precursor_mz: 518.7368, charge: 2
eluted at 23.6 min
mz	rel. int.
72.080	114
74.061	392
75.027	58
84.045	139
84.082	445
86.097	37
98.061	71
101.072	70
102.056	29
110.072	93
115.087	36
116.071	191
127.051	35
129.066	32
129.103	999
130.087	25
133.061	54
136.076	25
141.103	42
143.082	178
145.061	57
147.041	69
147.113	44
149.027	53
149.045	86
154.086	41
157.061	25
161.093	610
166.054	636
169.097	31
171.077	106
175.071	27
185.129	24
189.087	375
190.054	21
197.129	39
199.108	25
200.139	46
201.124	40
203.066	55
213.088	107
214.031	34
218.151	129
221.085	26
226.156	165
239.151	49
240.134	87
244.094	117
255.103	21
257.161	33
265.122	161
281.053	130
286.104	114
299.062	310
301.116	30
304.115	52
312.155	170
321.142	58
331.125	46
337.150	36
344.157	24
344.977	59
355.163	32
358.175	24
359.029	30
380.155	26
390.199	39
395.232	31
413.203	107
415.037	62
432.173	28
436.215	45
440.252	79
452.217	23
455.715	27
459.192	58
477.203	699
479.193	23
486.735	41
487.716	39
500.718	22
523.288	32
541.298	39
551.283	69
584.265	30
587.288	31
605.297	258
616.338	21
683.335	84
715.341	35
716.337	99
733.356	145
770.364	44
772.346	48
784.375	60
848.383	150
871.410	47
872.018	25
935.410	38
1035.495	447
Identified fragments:
166.054 → y1 +M(+15.99)
265.122 → y2 +V
477.203 → y4 +PD
605.297 → y5 +K
733.356 → y6 +Q
848.383 → y7 +D
935.410 → y8 +S
189.087 → b2 +TS
304.115 → b3 +D
432.173 → b4 +Q
772.346 → b7 +KPD
871.410 → b8 +V
436.215 → b8^2
102.056 → y1-64
201.124 → y2-64
413.203 → y4-64
459.192 → y4-18
541.298 → y5-64
587.288 → y5-18
715.341 → y6-18
716.337 → y6-17
358.175 → y6-18^2
171.077 → b2-18
286.104 → b3-18
74.061 → a1
161.093 → a2
486.735 → precursor-64^2
175.071 → SD-28 internal
203.066 → SD internal
213.088 → PD internal
226.156 → KP internal
244.094 → DQ internal
257.161 → QK internal
312.155 → PDV internal
331.125 → SDQ internal
440.252 → KPDV internal
72.080 → imm(V)
84.045 → imm(Q-17)
84.082 → imm(K-17)
101.072 → imm(Q)
Peptide call: TSDQKPDVM(+15.99) (99%)
Calculated monoisotopic mass: 1035.4543 Da | Precursor error: +4.6 ppm | Share of listed intensity explained: 57% | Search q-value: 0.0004 | Source protein: 26S proteasome regulatory subunit 6B (PSMC4, P43686) | Residues: 155-163 | Organism: Homo sapiens | Measured neutral mass: 1035.459 Da

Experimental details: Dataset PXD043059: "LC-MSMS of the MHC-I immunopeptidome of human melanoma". This one is from Homo sapiens. Keep in mind that nobody digested this sample with a protease before measuring it. The instrument was orbitrap.